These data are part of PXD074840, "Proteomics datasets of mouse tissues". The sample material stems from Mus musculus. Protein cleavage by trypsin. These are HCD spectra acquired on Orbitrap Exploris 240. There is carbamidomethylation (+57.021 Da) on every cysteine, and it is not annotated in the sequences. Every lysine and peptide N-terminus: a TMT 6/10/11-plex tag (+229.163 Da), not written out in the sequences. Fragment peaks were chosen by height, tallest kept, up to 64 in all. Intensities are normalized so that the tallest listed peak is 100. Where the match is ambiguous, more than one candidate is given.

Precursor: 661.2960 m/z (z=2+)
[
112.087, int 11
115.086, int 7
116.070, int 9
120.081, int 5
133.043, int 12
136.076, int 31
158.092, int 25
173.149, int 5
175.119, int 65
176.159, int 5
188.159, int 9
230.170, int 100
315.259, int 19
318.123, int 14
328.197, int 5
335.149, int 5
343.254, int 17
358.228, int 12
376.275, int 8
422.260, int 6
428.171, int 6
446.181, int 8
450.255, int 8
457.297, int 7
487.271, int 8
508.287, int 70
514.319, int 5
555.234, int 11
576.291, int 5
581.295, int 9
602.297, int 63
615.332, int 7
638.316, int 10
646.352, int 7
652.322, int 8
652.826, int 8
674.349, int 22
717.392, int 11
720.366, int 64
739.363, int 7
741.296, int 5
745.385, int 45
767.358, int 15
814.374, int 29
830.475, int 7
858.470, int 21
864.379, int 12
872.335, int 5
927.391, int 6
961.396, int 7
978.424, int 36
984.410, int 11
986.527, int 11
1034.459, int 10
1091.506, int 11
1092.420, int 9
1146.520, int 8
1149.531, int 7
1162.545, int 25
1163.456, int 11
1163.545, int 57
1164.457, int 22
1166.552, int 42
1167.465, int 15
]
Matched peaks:
175.119	y1+ +R
555.234	y4+ +CGY
741.296	y6+ +GE
872.335	y7+ +M
450.255	b2+ +GY
581.295	b3+ +M
638.316	b4+ +G
767.358	b5+ +E
927.391	b6+ +C
984.410	b7+ +G
158.092	y1-NH3+
422.260	a2+
739.363	a5+
112.087	R-NH3 immonium
133.043	C(cam) immonium
136.076	Y immonium
230.170	whole tag
Candidate: GYMGECGYR (prob. 99%)
PTMs: only the fixed ones
Calculated mass: 1320.5794 Da
Error: -1.5 ppm
Share of listed intensity explained: 30%
Cleavages seen: 7 of 8
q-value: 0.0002
Precursor neutral mass: 1320.577 Da